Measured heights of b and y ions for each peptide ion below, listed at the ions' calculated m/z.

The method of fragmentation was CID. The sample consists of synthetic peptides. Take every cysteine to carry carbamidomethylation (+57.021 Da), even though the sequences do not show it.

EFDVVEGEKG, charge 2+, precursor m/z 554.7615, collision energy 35
204.134 10 y2
277.118 3 b2
309.658 2 y6++
333.177 2 y3
359.193 1 y7++
390.198 43 y4
392.145 3 b3
416.706 7 y8++
490.240 4 y9++
491.214 8 b4
517.245 65 b9++
519.241 84 y5
590.282 6 b5
618.309 100 y6
717.378 10 y7
719.325 5 b6
832.405 17 y8
905.389 8 b8

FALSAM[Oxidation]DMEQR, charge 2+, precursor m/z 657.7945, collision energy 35
219.113 14 b2
303.178 14 y2
332.197 9 b3
413.165 2 y6++
419.229 8 b4
432.220 17 y3
448.684 6 y7++
490.266 8 b5
492.200 5 y8++
548.742 100 y9++
563.261 12 y4
584.260 12 y10++
637.301 12 b6
678.288 21 y5
752.328 9 b7
825.323 43 y6
883.369 7 b8
896.360 44 y7
983.392 90 y8
1012.411 8 b9
1096.476 18 y9
1140.470 7 b10

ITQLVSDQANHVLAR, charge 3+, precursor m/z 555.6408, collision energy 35
215.139 5 b2
343.198 6 b3
359.240 2 y3
390.727 1 y7++
454.757 6 y8++
456.282 9 b4
458.309 3 y4
512.270 9 y9++
595.367 2 y5
605.320 33 y11++
642.382 2 b6
661.862 31 y12++
709.410 3 y6
710.383 1 b13++
725.892 100 y13++
776.416 24 y14++
780.448 2 y7

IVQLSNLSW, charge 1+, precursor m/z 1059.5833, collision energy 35
341.218 3 b3
454.302 3 b4
519.256 3 y4
541.334 12 b5
606.288 2 y5
655.377 11 b6
719.372 6 y6
768.461 100 b7
847.431 13 y7
855.493 55 b8
946.499 3 y8

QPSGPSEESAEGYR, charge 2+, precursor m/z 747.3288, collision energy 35
313.151 2 b3
338.182 10 y2
370.172 1 b4
395.204 100 y3
467.225 2 b5
470.704 1 y8++
514.220 1 y9++
524.246 58 y4
554.257 2 b6
562.746 26 y10++
591.257 38 y11++
595.283 34 y5
634.773 45 y12++
682.315 75 y6
683.299 58 b7
811.358 83 y7
812.342 19 b8
899.374 2 b9
940.401 53 y8
970.411 4 b10
1027.433 8 y9
1099.454 5 b11
1124.485 16 y10
1181.507 6 y11
1268.539 10 y12
1319.539 2 b13

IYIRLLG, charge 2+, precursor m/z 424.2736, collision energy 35
189.123 2 y2
277.155 39 b2
330.216 4 b5++
367.732 2 y6++
386.758 54 b6++
390.239 3 b3
458.309 10 y4
546.340 4 b4
571.393 100 y5
659.424 13 b5
734.456 13 y6
772.508 1 b6

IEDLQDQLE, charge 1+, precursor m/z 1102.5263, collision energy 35
358.161 2 b3
471.245 3 b4
599.304 15 b5
632.289 6 y5
714.330 21 b6
745.373 3 y6
842.389 41 b7
860.400 6 y7
955.473 100 b8

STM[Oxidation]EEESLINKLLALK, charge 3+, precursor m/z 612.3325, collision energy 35
189.087 2 b2
400.274 1 y7++
444.318 1 y4
456.816 2 y8++
513.358 1 y9++
557.402 10 y5
594.208 7 b5
621.395 5 y11++
685.916 13 y12++
750.438 41 y13++
752.882 1 b13++
799.540 3 y7
823.955 100 y14++
874.479 2 y15++

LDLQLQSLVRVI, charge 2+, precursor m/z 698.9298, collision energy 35
231.170 3 y2
342.202 3 b3
387.271 32 y3
470.261 7 b4
486.340 17 y4
528.332 4 y9++
583.345 100 b5
584.874 48 y10++
599.424 6 y5
633.382 87 b11++
642.388 11 y11++
686.456 16 y6
711.404 5 b6
798.436 4 b7
814.515 17 y7
911.520 9 b8
927.599 12 y8
1010.588 21 b9
1055.657 6 y9
1166.689 16 b10
1168.741 2 y10
1265.758 1 b11

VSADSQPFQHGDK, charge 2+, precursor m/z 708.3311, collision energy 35
319.161 5 y3
373.172 7 b4
414.704 2 y7++
456.220 10 y4
460.204 2 b5
522.249 7 y9++
579.762 8 y10++
584.279 4 y5
588.262 9 b6
615.281 15 y11++
635.278 1 b12++
658.797 23 y12++
685.315 1 b7
731.347 3 y6
828.400 100 y7
832.384 2 b8
956.458 4 y8
960.442 4 b9
1043.490 17 y9
1097.501 7 b10
1154.522 2 b11
1158.517 5 y10
1229.555 3 y11
1269.549 5 b12

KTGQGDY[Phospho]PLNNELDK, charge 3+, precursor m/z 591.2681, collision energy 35
262.140 8 y2
366.680 10 y6++
375.224 6 y3
415.230 16 b4
464.184 33 b8++
472.251 91 b5
504.266 10 y4
520.726 38 b9++
577.748 25 b10++
618.309 25 y5
634.769 5 b11++
650.776 1 y10++
679.287 7 y11++
699.290 12 b12++
732.352 100 y6
743.317 2 y12++
755.832 14 b13++
771.827 4 y13++
813.346 27 b14++
822.351 2 y14++
830.308 57 b7
845.436 9 y7
942.489 14 y8
1040.445 10 b9